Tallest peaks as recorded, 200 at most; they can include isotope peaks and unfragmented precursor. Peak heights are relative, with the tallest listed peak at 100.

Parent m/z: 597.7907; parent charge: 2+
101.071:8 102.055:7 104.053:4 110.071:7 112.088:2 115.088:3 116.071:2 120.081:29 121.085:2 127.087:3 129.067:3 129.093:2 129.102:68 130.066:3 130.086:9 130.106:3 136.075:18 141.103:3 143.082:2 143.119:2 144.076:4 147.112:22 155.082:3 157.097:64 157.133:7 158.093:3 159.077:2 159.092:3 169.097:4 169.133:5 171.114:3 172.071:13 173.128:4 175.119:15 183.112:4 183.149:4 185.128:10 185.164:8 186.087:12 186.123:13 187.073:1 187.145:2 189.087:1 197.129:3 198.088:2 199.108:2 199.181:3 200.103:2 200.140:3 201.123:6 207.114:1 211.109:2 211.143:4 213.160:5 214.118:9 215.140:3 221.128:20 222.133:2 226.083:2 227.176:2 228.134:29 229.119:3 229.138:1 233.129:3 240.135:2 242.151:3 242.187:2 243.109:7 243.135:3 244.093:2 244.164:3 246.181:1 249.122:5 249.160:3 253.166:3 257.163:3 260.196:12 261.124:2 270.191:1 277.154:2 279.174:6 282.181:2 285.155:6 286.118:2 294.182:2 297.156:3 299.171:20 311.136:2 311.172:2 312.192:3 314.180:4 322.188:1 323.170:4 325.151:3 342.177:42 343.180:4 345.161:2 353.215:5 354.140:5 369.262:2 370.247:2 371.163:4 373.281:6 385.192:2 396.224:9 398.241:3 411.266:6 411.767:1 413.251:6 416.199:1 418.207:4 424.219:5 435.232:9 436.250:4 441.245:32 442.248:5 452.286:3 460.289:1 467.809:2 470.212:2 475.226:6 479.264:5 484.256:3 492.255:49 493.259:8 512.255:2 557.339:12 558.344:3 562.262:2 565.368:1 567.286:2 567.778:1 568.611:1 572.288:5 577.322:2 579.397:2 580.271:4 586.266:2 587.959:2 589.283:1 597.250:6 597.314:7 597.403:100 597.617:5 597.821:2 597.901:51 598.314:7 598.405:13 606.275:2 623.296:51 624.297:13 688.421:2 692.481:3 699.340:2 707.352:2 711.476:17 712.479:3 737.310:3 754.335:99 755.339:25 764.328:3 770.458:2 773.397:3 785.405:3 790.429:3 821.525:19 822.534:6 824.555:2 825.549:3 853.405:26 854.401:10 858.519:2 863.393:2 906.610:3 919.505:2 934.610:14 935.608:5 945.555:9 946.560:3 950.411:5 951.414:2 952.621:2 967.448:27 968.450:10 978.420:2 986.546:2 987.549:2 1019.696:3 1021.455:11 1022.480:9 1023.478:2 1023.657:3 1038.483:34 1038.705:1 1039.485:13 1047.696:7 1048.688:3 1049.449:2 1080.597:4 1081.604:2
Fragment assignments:
104.053,imm. M
112.088,imm. R-17
127.087,internal GP-28
129.102,a1
130.106,a1 13C
136.075,imm. Y
155.082,internal GP
157.097,b1
158.093,y1-17
175.119,y1
186.087,internal AN
186.123,internal NV-28
200.140,a2
214.118,internal NV
228.134,b2
229.138,b2 13C
233.129,internal PY-28
261.124,internal PY
285.155,internal ANV
314.180,a3
325.151,b3-17
342.177,b3
343.180,b3 13C
345.161,internal NVM
413.251,a4
418.207,y3-17
424.219,b4-17
435.232,y3
441.245,b4
442.248,b4 13C
475.226,y4-17
492.255,y4
493.259,y4 13C
572.288,b5
589.283,p-17(2+)
606.275,y5-17
623.296,y5
624.297,y5 13C
737.310,y6-17
754.335,y6
755.339,y6 13C
853.405,y7
854.401,y7 13C
967.448,y8
968.450,y8 13C
1021.455,y9-17
1038.483,y9
1039.485,y9 13C
Sequence: [+43.0058]-LANVMMGPYR [0.99]
Chemical formula: C51H83N15O14S2
Share of listed intensity explained: 49%
Bond coverage: 8 of 9
Protein match: Vinculin (VCL, P18206)
Species: Homo sapiens

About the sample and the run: The sample analysed here came from Homo sapiens. Experimental condition: material: cell line; strain: 59M. Proteolysis was carried out with trypsin. Acquired with HCD fragmentation.